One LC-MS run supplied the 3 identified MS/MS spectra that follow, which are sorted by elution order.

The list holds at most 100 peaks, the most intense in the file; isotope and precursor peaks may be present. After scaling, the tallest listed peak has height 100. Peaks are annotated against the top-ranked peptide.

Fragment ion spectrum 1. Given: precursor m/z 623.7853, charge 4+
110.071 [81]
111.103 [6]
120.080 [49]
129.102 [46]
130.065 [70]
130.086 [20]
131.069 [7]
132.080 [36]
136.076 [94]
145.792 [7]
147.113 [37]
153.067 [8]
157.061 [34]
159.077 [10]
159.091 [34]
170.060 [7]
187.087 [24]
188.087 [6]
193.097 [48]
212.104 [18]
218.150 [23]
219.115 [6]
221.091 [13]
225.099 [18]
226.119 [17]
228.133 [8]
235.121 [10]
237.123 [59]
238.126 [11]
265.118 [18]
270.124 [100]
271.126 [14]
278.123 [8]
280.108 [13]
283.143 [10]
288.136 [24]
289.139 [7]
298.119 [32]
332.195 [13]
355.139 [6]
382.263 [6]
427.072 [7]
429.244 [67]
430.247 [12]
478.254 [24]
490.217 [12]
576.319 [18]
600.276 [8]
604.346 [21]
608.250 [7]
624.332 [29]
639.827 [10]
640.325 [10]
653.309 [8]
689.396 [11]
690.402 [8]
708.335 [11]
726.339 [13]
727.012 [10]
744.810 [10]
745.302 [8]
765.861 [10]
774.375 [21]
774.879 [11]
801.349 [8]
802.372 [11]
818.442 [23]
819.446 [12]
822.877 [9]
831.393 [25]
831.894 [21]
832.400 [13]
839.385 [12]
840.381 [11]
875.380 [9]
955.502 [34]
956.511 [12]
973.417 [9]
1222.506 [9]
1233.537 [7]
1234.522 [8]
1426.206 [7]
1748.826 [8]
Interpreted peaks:
| m/z | ion |
|---|---|
| 136.076 | immonium Y |
| 110.071 | immonium H |
| 429.244 | y4 |
| 120.080 | immonium F |
| 193.097 | GY-CO internal |
| 129.102 | y1-H2O |
| 147.113 | y1 |
| 159.091 | immonium W |
| 955.502 | y8 |
| 298.119 | b2-H2O |
| 831.393 | y14++ |
| 288.136 | a2 |
| 478.254 | y8++ |
| 818.442 | y7 |
| 218.150 | y2 |
| 774.375 | y13++ |
| 831.894 | y14++ iso1 |
| 130.086 | y1-NH3 |
| 225.099 | SH internal |
| 576.319 | y5 |
| 212.104 | PN internal |
| 726.339 | y19+++ |
| 332.195 | y3 |
| 221.091 | GY internal |
| 832.400 | y14++ iso2 |
| 430.247 | y4 iso1 |
| 956.511 | y8 iso1 |
| 819.446 | y7 iso1 |
| 689.396 | y6 |
| 774.879 | y13++ iso1 |
| 639.827 | y10++ |
| 283.143 | PNA internal |
| 765.861 | y13-NH3++ |
| 640.325 | y10++ iso1 |
| 159.077 | AS internal |
| 822.877 | y14-NH3++ |
| 600.276 | y15+++ |
| 690.402 | y6 iso1 |
| 289.139 | a2 iso1 |
| 355.139 | b3-H2O |
Sequence: EWGYASHNGPDHWHELFPNAK
P(correct): 0.99
Bonds covered: 13 of 20
Measured neutral mass: 2491.112 Da

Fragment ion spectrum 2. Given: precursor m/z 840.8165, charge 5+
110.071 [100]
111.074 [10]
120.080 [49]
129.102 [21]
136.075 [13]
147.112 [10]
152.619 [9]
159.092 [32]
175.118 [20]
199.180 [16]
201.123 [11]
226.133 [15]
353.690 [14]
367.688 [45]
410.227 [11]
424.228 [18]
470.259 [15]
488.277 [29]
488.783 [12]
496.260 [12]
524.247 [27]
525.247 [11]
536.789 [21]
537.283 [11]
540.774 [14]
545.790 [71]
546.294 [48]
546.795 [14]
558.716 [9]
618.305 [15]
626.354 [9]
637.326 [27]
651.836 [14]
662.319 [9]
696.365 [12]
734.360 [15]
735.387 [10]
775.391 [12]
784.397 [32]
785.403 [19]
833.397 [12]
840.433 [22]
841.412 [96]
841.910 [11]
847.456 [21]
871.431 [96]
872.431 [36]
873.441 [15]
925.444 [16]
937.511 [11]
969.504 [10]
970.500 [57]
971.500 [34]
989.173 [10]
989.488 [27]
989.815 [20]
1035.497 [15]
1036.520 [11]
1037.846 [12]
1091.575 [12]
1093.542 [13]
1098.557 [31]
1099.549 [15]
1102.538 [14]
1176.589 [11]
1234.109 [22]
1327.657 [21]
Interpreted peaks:
| m/z | ion |
|---|---|
| 110.071 | immonium H |
| 871.431 | y7 |
| 545.790 | b9++ |
| 970.500 | y8 |
| 120.080 | immonium F |
| 546.294 | b9++ iso1 |
| 367.688 | b6++ |
| 872.431 | y7 iso1 |
| 971.500 | y8 iso1 |
| 159.092 | immonium W |
| 784.397 | y6 |
| 1098.557 | y9 |
| 488.277 | b8++ |
| 637.326 | y5 |
| 524.247 | y4 |
| 847.456 | b7 |
| 536.789 | b9-H2O++ |
| 175.118 | y1 |
| 785.403 | y6 iso1 |
| 424.228 | b7++ |
| 925.444 | b15++ |
| 873.441 | y7 iso2 |
| 618.305 | y10++ |
| 734.360 | b6 |
| 540.774 | y9-H2O++ |
| 546.795 | b9++ iso2 |
| 651.836 | b11++ |
| 1093.542 | y18-H2O++ |
| 488.783 | b8++ iso1 |
| 496.260 | b4 |
| 537.283 | b9-NH3++ |
| 525.247 | y4 iso1 |
| 201.123 | SL internal |
| 735.387 | y18+++ |
| 111.074 | immonium H iso1 |
Sequence: RNPQTHLKDPDM[Oxidation]VWDFWSLRPESLHQVSFLFSDR
P(correct): 0.90
Bonds covered: 16 of 33
Measured neutral mass: 4199.046 Da

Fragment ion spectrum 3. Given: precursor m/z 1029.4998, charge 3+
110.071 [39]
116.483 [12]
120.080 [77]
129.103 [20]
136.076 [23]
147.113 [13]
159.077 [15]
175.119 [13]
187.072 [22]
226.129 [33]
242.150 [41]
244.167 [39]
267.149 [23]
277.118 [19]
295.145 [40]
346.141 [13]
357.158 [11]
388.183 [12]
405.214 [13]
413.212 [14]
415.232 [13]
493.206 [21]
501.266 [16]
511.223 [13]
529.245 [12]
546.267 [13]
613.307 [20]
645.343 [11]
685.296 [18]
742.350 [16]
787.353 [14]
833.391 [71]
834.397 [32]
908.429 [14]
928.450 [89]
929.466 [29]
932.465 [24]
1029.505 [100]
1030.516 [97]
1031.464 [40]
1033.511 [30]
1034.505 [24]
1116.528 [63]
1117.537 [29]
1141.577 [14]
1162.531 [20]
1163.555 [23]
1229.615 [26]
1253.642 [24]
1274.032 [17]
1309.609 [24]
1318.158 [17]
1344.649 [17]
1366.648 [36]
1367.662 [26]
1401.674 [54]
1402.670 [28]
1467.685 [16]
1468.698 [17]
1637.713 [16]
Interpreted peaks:
| m/z | ion |
|---|---|
| 120.080 | immonium F |
| 833.391 | y6 |
| 242.150 | b2 |
| 1366.648 | y11 |
| 834.397 | y6 iso1 |
| 1033.511 | y8 |
| 1367.662 | y11 iso1 |
| 1034.505 | y8 iso1 |
| 932.465 | y7 |
| 1309.609 | y10 |
| 136.076 | immonium Y |
| 1162.531 | y9 |
| 613.307 | y4 |
| 1468.698 | y12 iso1 |
| 501.266 | b4-NH3 |
| 1467.685 | y12 |
| 175.119 | y1 |
| 405.214 | b3 |
| 388.183 | b3-NH3 |
Sequence: QLYLVGEDVEISC[Carbamidomethyl]LTGFETVGYQYFR
P(correct): 0.90
Bonds covered: 11 of 25
Measured neutral mass: 3085.478 Da

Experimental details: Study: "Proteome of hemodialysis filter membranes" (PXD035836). Species sampled: Homo sapiens. Sample conditions: material: hemodialysis membrane eluate; clinical group: end stage renal disease; treatment: hemodialysis; extract: chaotropic buffer elution; time: day 9; method: Orbitrap Exploris 480 with FAIMS. Proteins were subjected to digestion with trypsin. Fragmentation type: HCD.